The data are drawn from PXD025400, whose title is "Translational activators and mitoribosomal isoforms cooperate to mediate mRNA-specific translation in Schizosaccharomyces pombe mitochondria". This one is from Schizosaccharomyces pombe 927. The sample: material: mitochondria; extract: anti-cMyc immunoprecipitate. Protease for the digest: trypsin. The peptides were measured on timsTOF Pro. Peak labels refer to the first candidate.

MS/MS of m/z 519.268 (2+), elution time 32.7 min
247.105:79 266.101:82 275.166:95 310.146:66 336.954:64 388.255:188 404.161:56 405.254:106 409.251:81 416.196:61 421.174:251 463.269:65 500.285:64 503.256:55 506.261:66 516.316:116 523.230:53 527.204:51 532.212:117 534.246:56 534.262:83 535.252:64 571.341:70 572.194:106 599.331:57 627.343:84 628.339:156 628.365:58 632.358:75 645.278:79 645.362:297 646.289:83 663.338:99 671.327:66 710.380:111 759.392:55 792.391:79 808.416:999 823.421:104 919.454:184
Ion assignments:
  275.17 y2 +QK
  388.26 y3 +L
  516.32 y4 +Q
  645.36 y5 +E
  808.42 y6 +Y
  627.34 y5-H2O
  628.34 y5-NH3
  919.45 y7-NH3
  421.17 QYE internal
Match: TQYEQLQK
Assignment confidence: 0.99
Calculated monoisotopic mass: 1036.5189 Da; Explained intensity: 51%; Cleavages seen: 5 of 7; Source protein: Mitochondrial inner membrane protein oxa1-1 (oxa101, O14300); Position in protein: 328-335; Species: Schizosaccharomyces pombe; Order not shown by the fragments: T1-Q2, Q7-K8